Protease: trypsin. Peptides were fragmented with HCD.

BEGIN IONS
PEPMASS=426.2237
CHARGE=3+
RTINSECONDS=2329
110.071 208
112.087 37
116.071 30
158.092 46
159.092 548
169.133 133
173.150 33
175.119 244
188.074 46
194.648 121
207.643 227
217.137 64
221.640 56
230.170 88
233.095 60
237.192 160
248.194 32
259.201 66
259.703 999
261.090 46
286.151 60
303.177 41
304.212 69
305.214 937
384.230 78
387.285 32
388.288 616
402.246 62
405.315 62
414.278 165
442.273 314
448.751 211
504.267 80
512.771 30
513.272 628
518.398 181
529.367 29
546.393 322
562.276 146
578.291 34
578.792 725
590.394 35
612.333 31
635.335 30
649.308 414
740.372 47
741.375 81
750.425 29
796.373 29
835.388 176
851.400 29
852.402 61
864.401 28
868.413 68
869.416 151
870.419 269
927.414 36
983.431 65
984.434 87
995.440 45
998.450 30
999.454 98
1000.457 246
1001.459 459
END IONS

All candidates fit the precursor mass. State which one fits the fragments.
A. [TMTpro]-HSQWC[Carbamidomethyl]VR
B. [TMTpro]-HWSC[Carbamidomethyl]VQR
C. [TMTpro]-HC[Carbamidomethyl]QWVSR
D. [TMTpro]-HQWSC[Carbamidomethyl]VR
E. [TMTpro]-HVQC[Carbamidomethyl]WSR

It is B, [TMTpro]-HWSC[Carbamidomethyl]VQR.

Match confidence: 99%
Ion assignments:
* 305.214 = tag ion
* 159.092 = imm. W
* 649.308 = y5+
* 442.273 = b1+
* 175.119 = y1+
* 110.071 = imm. H
* 835.388 = y6+
* 414.278 = a1+
* 562.276 = y4+
* 402.246 = y3+
* 286.151 = y2-NH3+
* 221.640 = b1++
* 158.092 = y1-NH3+
* 303.177 = y2+
* 112.087 = imm. R-NH3